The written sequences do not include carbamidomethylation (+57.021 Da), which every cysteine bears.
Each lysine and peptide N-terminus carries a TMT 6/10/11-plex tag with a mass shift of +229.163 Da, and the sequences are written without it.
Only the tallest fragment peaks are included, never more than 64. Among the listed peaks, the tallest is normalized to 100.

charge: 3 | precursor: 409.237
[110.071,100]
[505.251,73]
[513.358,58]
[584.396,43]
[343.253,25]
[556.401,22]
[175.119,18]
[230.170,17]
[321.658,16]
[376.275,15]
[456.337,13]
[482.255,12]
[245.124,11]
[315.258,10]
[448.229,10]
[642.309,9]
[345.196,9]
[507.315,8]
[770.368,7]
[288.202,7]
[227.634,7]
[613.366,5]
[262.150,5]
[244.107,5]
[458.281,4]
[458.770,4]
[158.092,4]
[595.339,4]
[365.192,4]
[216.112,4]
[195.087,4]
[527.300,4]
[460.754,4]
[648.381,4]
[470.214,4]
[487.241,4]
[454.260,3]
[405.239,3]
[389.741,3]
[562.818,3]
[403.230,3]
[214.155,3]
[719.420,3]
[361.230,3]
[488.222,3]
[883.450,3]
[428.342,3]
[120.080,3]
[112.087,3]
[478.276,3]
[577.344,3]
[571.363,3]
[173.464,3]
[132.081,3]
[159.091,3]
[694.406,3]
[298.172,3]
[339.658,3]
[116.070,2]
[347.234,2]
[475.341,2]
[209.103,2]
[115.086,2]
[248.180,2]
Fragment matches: {"175.119": "y1", "262.150": "y2", "448.229": "y3", "505.251": "y4", "642.309": "y5", "321.658": "y5^2+", "770.368": "y7", "883.450": "y8", "343.253": "b1", "456.337": "b2", "513.358": "b3", "584.396": "b4", "361.230": "b5^2+", "389.741": "b6^2+", "158.092": "y1-NH3", "245.124": "y2-NH3", "487.241": "y4-H2O", "488.222": "y4-NH3", "315.258": "a1", "428.342": "a2", "556.401": "a4", "403.230": "prec-H2O^3+", "195.087": "internal-HG", "209.103": "internal-AH", "216.112": "internal-GW-CO", "244.107": "internal-GW", "110.071": "imm(H)", "112.087": "imm(R-NH3)", "159.091": "imm(W)", "230.170": "cleaved tag"}
Match: LIGAHGWSR
P(correct): 99%
Elemental formula: C53[13C]4H89N16[15N]O13
Calculated monoisotopic mass: 1224.6930 Da
Intensity explained: 77%
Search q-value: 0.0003
Protein match: glycerol-3-phosphate dehydrogenase (CTHT_0001210, G0RZ04)
Stretches of unproven order: none

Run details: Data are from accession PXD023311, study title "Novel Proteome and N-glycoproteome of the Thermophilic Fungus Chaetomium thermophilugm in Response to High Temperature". The analysed material came from Thermochaetoides thermophila. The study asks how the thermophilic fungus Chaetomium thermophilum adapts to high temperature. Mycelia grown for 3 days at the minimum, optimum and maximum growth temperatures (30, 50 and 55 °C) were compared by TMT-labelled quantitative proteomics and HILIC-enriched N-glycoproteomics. Sample details: strain: CGMCC 3.17990; material: mycelium; medium: CCM medium; time: 3 days growth; temperature: 30, 50 and 55 °C mixed in one TMT set; fraction: 18. Proteolytic enzyme: trypsin. Acquisition details: instrument Q Exactive Plus, fragmentation HCD.